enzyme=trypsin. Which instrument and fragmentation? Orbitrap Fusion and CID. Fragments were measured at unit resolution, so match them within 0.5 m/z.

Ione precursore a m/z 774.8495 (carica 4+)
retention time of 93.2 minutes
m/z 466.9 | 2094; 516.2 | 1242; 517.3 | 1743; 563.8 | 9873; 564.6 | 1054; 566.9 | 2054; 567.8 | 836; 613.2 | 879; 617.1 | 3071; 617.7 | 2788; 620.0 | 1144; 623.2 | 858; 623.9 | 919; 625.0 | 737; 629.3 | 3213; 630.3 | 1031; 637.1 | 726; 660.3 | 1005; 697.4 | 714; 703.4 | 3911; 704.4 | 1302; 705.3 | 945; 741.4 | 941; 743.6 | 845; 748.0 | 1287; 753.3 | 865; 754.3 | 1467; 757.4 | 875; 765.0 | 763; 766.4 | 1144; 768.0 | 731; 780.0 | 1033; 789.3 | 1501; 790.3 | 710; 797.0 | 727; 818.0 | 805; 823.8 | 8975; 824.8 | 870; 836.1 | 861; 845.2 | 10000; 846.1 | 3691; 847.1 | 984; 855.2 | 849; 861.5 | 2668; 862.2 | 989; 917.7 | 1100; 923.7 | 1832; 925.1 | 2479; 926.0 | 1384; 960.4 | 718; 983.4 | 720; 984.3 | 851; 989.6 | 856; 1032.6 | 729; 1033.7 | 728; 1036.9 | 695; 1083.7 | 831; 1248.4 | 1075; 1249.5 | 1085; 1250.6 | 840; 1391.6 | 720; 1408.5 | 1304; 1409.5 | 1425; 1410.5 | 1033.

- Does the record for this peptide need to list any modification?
  Yes, it is modified: carbamidomethylation on C6, carbamidomethylation on C11, carbamidomethylation on C15 and a TMT 6/10/11-plex tag on K24.

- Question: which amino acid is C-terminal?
  Lysine, written K.

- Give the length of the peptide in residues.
  The peptide has 24 residues.

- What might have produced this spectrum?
  NSQWIC(cam)SNEEC(cam)PGEC(cam)LVTGQSHFK(tmt)
ID confidence: 99%
Close rivals: none in contention

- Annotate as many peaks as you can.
  m/z 466.9: y6²⁺
m/z 517.3: y7²⁺
m/z 566.9: y8²⁺
m/z 768.0: y11²⁺
m/z 845.2: y13²⁺
m/z 563.8: y13³⁺
m/z 925.1: y14²⁺
m/z 617.1: y14³⁺
m/z 989.6: y15²⁺
m/z 823.8: y19³⁺
m/z 516.2: b4
m/z 629.3: b5
m/z 789.3: b6
m/z 1248.4: b10
m/z 1408.5: b11
m/z 753.3: b12²⁺
m/z 1032.6: b17²⁺
m/z 1391.6: b11-NH3
m/z 660.3: y3 or y15³⁺
m/z 703.4: y10²⁺ or y16³⁺
m/z 630.3: b5 13C
m/z 790.3: b6 13C
m/z 1409.5: b11 13C

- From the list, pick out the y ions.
  y6, y7, y8, y11, y13, y14, y15 and y19.

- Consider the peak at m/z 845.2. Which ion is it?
  You are looking at y13²⁺ at m/z 845.2, which corresponds to the last 13 residues (PGECLVTGQSHFK), charge 2+.

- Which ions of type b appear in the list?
  b4, b5, b6, b10, b11, b12 and b17.

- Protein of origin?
  von Willebrand factor (VWF, P04275), residues 374 to 397.